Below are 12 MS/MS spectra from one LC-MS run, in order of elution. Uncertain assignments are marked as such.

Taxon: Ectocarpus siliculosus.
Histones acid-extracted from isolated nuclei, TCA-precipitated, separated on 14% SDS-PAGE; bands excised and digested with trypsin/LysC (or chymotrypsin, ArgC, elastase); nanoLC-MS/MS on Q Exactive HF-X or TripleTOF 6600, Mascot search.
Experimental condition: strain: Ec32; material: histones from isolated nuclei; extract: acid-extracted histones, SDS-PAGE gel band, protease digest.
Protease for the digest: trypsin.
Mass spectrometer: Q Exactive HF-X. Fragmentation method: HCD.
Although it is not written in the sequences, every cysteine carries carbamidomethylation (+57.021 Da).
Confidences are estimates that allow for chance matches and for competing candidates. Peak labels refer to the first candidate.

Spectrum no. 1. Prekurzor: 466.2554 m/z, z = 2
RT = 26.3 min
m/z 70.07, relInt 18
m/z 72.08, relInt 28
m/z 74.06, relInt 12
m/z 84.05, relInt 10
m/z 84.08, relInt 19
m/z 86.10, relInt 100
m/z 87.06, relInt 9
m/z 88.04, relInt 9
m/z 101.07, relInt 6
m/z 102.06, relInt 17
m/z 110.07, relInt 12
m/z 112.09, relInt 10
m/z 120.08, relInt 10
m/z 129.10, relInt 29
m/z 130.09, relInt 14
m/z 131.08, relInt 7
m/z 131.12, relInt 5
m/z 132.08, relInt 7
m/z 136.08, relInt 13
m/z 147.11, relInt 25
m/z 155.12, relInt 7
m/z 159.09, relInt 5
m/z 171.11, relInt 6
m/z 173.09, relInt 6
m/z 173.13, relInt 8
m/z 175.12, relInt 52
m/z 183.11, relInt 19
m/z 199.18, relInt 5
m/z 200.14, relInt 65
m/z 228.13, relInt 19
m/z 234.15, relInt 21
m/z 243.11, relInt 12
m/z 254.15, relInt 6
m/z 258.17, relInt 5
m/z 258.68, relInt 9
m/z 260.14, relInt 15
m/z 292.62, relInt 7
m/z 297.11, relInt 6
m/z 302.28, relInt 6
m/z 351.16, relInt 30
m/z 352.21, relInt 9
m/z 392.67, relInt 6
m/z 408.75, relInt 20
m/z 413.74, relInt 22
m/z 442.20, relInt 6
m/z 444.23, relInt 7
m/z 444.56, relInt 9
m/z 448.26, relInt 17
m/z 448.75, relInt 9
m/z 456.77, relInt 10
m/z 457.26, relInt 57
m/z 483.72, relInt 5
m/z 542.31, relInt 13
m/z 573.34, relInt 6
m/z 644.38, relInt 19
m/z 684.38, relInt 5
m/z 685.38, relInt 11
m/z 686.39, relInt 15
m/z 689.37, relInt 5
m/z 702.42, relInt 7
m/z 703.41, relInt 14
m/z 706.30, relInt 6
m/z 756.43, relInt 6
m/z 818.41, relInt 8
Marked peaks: -
Ranked matches: no reliable match

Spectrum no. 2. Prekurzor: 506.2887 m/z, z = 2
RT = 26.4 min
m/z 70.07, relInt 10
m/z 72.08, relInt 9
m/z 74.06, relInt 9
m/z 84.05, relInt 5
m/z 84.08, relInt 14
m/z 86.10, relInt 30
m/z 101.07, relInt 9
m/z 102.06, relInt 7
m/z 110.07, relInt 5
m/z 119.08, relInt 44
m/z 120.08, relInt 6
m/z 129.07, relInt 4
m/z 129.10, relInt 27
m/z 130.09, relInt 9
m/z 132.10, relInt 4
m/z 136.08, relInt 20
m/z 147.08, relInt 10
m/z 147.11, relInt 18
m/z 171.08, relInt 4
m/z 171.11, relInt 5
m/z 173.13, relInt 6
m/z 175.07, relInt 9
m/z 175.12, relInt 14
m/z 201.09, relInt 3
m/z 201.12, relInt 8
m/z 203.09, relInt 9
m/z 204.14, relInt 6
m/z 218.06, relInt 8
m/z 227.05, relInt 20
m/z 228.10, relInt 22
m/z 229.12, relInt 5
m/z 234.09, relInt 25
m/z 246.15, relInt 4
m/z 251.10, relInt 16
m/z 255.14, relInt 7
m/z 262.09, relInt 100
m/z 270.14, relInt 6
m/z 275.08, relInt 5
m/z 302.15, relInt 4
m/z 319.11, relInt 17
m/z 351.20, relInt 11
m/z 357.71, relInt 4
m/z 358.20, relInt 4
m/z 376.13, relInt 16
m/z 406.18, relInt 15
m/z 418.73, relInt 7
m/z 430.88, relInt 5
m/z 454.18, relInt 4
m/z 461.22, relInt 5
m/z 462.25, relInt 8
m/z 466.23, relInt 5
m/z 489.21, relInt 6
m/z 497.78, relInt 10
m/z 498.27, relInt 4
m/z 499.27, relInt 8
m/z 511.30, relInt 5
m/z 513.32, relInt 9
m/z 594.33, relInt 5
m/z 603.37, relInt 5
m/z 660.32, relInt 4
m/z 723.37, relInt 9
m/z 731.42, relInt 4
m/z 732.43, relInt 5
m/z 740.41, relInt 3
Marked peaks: 175.12 (y1 +R), 513.32 (y5), 499.27 (b4), 740.41 (b7 +AGL), 255.14 (y2-NH3), 723.37 (b7-NH3), 497.78 (parent-NH3(2+)), 70.07 (immonium P), 86.10 (immonium L/I)
Ranked matches:
#1 RINDAGLPR, probability 30%

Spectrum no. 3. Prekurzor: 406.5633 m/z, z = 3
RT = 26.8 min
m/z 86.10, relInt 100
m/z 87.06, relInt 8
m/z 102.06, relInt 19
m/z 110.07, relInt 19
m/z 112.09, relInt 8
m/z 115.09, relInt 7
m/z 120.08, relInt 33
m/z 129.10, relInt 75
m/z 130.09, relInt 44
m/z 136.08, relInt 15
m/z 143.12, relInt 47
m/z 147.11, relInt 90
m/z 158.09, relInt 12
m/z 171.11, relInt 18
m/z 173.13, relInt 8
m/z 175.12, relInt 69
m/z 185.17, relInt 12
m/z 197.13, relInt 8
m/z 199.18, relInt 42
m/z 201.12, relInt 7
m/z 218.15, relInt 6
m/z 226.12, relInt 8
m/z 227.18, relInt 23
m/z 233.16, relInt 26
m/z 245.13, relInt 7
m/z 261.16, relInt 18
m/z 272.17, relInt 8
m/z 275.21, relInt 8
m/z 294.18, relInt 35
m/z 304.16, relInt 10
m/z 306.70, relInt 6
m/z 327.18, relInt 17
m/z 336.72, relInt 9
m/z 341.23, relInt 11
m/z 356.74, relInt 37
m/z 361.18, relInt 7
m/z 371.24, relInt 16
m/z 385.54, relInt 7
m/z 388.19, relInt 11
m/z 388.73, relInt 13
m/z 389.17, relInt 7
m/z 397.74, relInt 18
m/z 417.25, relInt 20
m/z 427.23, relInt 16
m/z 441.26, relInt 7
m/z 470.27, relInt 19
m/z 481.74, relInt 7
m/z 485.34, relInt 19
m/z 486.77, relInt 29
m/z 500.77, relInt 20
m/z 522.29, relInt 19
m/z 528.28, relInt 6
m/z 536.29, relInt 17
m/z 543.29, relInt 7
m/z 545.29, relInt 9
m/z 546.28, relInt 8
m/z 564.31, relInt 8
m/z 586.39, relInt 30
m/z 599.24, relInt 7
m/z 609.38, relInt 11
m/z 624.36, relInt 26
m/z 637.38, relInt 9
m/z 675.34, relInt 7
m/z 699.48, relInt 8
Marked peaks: 147.11 (y1 +K), 218.15 (y2 +A), 327.18 (b5(2+)), 427.23 (b7(2+) +IS), 500.77 (b8(2+) +F), 536.29 (b9(2+) +A), 129.10 (y1-H2O), 130.09 (y1-NH3), 201.12 (y2-NH3), 86.10 (immonium L/I), 112.09 (immonium R-NH3), 120.08 (immonium F)
Ranked matches:
#1 QRRPDISFAK, probability 70%

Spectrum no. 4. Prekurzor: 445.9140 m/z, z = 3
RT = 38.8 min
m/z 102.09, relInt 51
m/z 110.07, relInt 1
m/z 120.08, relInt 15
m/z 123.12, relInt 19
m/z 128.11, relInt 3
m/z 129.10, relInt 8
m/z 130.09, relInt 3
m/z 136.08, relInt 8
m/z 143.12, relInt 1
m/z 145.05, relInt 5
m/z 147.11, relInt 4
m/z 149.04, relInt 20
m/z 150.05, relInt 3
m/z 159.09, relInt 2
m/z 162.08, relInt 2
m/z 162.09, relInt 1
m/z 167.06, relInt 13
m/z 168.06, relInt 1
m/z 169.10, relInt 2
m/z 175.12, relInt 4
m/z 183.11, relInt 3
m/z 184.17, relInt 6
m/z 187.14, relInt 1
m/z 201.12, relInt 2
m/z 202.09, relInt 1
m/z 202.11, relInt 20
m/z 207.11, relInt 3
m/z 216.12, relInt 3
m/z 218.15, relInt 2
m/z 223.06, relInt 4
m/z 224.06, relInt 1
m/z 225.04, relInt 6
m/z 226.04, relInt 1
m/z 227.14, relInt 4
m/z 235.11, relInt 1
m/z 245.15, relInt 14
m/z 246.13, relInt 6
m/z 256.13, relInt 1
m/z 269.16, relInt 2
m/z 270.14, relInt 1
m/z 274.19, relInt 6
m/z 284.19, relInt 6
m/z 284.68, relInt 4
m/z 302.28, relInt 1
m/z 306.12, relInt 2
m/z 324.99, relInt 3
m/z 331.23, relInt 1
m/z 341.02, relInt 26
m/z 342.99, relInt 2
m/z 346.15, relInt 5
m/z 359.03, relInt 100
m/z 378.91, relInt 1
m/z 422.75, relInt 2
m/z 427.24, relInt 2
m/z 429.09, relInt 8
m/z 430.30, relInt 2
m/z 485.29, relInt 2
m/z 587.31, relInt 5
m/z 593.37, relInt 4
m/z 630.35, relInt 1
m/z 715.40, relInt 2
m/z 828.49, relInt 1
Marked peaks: 175.12 (y1 +R), 274.19 (y2 +V), 587.31 (y5 +PTD), 715.40 (y6 +K), 828.49 (y7 +I), 235.11 (b2 +FS), 207.11 (a2), 120.08 (immonium F)
Ranked matches:
#1 FSSSVIKPTDVR, probability 80%

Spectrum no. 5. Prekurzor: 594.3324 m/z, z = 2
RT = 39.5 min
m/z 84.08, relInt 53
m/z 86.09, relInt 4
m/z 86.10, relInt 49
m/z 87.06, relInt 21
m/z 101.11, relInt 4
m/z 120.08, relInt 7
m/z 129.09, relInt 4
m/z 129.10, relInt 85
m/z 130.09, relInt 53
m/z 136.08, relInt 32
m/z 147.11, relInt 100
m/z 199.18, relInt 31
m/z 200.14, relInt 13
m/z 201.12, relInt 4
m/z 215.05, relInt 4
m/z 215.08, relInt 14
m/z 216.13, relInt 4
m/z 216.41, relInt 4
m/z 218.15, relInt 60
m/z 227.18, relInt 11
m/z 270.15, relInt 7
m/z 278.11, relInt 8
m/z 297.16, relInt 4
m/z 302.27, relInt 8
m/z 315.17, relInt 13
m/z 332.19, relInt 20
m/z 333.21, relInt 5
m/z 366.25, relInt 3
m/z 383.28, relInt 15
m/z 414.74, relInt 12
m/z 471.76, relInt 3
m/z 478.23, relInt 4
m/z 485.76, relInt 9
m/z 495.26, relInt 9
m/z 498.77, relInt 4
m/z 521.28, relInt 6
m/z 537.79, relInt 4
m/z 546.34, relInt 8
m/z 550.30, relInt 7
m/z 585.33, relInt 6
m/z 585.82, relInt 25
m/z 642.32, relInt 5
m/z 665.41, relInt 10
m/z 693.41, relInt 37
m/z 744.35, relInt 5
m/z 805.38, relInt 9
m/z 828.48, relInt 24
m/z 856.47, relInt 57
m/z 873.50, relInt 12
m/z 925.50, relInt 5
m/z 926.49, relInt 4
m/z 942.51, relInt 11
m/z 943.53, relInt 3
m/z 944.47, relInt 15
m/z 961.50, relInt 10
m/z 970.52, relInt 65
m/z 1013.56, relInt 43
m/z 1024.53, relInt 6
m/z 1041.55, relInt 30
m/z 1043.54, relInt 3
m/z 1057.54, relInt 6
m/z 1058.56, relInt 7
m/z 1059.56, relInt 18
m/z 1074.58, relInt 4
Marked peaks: -
Ranked matches: no peptide assigned

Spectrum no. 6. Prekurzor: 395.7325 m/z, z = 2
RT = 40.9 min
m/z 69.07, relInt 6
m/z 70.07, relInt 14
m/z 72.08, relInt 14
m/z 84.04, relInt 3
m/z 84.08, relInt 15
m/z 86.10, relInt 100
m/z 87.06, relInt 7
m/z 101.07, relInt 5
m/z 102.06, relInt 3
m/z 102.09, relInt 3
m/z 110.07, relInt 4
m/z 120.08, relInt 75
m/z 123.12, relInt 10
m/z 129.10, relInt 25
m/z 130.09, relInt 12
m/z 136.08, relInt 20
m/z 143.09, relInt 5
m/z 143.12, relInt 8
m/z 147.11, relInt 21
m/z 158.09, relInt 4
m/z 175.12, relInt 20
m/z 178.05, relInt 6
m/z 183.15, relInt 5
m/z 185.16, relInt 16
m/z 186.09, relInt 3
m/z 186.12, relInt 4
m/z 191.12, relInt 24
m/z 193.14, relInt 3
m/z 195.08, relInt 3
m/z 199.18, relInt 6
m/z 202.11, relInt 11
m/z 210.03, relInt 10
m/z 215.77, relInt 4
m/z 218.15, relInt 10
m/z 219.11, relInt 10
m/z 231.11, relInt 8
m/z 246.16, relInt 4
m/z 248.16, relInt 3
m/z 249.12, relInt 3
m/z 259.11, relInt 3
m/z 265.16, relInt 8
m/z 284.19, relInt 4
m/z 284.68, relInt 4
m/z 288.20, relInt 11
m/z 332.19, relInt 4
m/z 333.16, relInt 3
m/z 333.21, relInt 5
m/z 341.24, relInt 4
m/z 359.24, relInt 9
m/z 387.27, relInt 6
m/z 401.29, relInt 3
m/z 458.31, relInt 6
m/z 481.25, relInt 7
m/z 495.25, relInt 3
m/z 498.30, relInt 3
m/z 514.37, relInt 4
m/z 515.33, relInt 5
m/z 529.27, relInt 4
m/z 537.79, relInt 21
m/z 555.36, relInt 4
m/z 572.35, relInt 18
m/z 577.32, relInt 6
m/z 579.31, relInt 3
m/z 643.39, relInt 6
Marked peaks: 175.12 (y1 +R), 246.16 (y2 +A), 359.24 (y3 +L), 458.31 (y4 +V), 572.35 (y5 +N), 643.39 (y6 +A), 219.11 (b2 +FA), 333.16 (b3 +N), 158.09 (y1-NH3), 191.12 (a2), 186.09 (int AN), 72.08 (immonium V), 86.10 (immonium L/I), 87.06 (immonium N), 120.08 (immonium F)
Ranked matches:
#1 FANVLAR, probability 90%
Mods: none
Precursor mass error: +0.9 ppm
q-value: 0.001
Source protein: Uncharacterized protein (Esi_0146_0056, D7FKN1)

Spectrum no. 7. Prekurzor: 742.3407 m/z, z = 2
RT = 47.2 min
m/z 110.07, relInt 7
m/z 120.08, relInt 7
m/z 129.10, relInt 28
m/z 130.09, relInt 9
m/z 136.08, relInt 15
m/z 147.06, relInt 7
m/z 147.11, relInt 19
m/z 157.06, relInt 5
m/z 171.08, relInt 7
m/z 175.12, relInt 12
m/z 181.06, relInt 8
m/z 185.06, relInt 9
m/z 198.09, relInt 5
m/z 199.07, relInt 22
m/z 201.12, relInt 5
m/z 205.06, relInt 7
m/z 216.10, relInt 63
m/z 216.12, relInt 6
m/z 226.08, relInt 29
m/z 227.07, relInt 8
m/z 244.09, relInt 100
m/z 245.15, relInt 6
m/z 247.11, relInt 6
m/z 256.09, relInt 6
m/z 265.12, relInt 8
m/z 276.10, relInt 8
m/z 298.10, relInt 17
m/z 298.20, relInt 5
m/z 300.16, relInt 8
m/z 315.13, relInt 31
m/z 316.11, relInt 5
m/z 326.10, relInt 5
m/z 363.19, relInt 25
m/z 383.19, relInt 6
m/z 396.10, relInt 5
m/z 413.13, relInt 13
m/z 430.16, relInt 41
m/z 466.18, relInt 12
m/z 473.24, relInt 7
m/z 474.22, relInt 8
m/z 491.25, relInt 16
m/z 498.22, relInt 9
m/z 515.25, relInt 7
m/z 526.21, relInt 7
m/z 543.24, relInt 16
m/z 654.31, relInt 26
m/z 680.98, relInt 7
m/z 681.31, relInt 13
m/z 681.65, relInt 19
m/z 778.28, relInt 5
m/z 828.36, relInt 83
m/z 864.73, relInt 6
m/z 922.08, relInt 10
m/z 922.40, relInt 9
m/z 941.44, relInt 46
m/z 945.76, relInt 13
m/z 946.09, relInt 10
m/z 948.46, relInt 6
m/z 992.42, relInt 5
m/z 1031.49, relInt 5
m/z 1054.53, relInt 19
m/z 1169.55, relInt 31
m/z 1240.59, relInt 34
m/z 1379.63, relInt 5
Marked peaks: 175.12 (y1 +R), 948.46 (y10), 205.06 (b2 +M[Oxidation]G), 276.10 (b3 +A)
Ranked matches:
#1 M[Oxidation]GAIM[Oxidation]ASGIMEAGGR, probability 30%

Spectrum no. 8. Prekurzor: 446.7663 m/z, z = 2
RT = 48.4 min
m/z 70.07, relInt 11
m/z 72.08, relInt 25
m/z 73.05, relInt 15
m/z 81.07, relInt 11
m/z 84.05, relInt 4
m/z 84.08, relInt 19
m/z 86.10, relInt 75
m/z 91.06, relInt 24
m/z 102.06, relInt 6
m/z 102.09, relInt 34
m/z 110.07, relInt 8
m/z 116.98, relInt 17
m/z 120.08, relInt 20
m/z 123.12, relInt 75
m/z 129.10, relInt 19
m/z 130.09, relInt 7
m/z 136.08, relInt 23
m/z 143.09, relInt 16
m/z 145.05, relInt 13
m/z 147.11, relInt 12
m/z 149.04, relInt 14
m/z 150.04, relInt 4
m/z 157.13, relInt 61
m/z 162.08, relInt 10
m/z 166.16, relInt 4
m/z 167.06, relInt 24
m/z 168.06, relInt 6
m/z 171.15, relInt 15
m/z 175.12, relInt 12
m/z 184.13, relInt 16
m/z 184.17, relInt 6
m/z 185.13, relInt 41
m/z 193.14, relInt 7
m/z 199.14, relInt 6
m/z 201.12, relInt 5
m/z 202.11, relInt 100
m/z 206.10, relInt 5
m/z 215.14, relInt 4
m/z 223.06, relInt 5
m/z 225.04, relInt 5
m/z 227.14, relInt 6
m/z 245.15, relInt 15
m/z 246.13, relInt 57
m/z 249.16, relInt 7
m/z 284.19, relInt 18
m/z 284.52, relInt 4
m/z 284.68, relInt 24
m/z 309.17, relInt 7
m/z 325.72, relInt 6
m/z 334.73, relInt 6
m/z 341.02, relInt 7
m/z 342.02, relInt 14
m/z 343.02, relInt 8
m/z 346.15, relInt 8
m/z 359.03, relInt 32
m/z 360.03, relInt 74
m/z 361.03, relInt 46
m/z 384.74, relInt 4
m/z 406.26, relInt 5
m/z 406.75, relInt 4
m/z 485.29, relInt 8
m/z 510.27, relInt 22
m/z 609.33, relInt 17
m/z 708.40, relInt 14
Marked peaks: 175.12 (y1 +R), 510.27 (y4 +FTS), 609.33 (y5 +V), 708.40 (y6 +V), 185.13 (b2 +AI), 157.13 (a2), 72.08 (immonium V), 86.10 (immonium L/I), 120.08 (immonium F)
Ranked matches:
#1 AIVVFTSR, probability 65%

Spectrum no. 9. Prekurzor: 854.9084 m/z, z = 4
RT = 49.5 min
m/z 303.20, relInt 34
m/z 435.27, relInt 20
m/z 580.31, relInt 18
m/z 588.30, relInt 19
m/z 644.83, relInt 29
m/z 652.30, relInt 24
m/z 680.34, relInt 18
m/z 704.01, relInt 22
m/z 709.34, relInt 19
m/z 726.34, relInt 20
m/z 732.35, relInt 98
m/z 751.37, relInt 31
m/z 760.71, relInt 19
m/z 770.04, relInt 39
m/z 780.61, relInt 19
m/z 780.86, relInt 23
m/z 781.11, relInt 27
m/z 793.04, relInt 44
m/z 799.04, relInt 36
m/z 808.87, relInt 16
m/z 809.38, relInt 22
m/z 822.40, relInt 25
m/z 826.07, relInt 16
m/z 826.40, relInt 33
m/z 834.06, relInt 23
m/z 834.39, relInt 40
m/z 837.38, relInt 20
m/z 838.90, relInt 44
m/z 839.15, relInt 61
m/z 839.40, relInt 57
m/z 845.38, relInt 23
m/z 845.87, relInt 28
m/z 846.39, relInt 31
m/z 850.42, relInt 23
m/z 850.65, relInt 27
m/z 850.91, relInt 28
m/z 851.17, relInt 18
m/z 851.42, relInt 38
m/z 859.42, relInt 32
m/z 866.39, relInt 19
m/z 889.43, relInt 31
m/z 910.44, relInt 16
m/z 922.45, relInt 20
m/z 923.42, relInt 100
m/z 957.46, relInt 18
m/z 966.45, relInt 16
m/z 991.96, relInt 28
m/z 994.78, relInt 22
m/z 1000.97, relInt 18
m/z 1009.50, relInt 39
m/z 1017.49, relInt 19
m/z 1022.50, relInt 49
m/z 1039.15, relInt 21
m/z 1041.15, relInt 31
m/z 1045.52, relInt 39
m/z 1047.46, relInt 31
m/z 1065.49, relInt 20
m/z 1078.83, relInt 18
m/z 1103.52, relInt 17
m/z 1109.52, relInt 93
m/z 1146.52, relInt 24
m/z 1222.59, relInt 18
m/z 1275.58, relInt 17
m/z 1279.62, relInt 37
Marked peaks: 303.20 (y3 +VGK), 652.30 (y6 +SM[Oxidation]D), 751.37 (y7 +V), 866.39 (y8 +D), 923.42 (y9 +G), 1109.52 (y11 +SV), 1222.59 (y12 +I), 1279.62 (y13 +G), 994.78 (y28(3+)), 780.61 (y29(4+) +H), 808.87 (y30(4+) +L), 435.27 (b4), 580.31 (b10(2+)), 644.83 (b11(2+) +E), 680.34 (b12(2+) +A), 957.46 (b17(2+)), 1000.97 (b18(2+) +S), 732.35 (b20(3+) +HG), 770.04 (b21(3+) +I), 799.04 (b22(3+) +S), 889.43 (b25(3+) +VGD), 922.45 (b26(3+) +V), 588.30 (y6-CH4SO), 859.42 (y9-CH4SO), 1045.52 (y11-CH4SO), 991.96 (b18-H2O(2+)), 850.42 (parent-H2O(4+)), 850.65 (parent-NH3(4+)), 780.86 (y29(4+) isotope), 781.11 (y29(4+) 2nd isotope)
Ranked matches:
#1 ALLHSSHLYHEATHNMASHGISVGDVSM[Oxidation]DVGK, probability 90%
Mods: oxidation on M28
Precursor mass error: +0.2 ppm
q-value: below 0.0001
Source protein: Dihydrolipoyl dehydrogenase (GCSL, D8LBF4)

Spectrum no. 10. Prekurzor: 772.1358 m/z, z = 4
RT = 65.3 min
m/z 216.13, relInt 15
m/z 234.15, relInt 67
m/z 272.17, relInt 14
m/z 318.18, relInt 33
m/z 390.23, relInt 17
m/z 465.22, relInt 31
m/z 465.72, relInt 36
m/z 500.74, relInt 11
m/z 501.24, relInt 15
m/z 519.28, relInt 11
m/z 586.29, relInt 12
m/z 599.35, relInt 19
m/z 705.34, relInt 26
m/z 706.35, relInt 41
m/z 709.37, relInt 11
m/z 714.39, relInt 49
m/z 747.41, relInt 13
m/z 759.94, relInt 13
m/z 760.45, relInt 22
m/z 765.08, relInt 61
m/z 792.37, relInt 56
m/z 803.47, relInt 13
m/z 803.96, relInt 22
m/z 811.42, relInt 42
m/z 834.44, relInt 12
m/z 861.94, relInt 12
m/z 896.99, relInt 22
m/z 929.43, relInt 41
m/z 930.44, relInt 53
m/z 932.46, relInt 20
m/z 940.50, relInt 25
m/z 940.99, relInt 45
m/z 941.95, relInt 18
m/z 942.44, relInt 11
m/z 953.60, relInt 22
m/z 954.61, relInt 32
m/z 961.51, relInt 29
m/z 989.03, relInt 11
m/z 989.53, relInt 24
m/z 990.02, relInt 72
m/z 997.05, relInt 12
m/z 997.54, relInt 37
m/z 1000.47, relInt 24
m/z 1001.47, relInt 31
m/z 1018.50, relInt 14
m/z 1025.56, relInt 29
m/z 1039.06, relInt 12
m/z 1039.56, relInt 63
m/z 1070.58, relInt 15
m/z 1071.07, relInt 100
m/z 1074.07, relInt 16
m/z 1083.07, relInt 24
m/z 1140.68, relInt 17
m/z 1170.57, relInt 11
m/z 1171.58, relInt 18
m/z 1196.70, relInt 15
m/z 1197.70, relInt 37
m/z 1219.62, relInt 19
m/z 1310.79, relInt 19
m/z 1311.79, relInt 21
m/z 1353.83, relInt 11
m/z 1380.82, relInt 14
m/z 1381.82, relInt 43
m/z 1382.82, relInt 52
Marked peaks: -
Ranked matches: no peptide assigned

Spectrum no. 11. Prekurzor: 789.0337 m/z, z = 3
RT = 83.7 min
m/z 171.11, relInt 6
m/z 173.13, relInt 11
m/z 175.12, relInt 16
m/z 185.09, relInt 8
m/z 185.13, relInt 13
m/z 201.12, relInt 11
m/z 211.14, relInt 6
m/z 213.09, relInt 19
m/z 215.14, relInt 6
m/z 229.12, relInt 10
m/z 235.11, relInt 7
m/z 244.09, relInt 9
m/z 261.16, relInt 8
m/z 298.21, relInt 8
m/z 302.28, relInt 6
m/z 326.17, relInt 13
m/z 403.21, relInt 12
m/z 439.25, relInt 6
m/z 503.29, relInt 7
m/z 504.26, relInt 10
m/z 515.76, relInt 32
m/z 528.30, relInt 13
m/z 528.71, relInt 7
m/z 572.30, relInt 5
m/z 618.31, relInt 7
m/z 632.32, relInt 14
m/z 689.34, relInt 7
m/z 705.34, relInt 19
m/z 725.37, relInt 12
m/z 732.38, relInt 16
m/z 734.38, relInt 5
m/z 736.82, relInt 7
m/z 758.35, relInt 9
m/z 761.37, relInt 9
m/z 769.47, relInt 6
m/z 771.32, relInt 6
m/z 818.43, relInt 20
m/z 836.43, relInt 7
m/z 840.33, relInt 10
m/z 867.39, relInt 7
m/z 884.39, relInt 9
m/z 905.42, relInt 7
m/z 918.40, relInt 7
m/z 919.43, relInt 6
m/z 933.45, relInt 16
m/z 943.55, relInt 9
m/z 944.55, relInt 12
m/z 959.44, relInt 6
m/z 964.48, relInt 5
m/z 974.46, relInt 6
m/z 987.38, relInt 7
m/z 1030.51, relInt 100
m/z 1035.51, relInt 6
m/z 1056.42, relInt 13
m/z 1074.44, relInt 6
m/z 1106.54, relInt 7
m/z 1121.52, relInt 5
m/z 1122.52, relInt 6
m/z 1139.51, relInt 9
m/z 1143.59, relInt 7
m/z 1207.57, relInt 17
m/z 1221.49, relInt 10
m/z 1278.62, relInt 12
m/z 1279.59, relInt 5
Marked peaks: -
Ranked matches: no confident match

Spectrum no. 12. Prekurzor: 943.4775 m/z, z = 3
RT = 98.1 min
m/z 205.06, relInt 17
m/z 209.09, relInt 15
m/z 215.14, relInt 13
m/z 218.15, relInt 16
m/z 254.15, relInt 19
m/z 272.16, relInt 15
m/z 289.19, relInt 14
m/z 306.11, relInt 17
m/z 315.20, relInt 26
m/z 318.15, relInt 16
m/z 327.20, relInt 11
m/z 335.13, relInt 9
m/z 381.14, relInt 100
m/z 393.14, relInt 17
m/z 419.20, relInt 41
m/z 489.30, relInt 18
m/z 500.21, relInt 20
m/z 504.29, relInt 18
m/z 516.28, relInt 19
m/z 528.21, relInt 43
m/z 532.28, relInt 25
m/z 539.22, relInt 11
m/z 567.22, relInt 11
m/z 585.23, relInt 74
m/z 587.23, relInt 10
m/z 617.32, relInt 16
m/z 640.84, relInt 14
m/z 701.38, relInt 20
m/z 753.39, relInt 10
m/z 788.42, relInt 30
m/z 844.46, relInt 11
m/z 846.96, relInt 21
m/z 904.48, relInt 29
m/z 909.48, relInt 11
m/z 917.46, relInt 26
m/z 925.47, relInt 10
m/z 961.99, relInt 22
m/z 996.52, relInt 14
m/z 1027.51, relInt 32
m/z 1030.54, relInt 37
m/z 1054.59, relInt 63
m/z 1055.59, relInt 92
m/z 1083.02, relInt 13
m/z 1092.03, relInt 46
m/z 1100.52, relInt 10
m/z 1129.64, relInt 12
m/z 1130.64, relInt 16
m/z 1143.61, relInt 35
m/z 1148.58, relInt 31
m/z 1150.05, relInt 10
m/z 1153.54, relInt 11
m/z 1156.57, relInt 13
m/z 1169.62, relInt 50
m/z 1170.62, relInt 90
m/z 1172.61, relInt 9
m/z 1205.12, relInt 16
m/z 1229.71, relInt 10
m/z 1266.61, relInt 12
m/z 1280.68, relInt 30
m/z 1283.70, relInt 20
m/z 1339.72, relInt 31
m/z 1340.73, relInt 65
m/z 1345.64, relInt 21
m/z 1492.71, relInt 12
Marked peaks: -
Ranked matches: not identified
Some peaks fit a peptide that may have been co-isolated: QPGDFGLDPLNLTSNPAK (2+), giving 218.15 (y2), 315.20 (y3), 516.28 (y5), 617.32 (y6), 1054.59 (y10), 1169.62 (y11), 1339.72 (y13)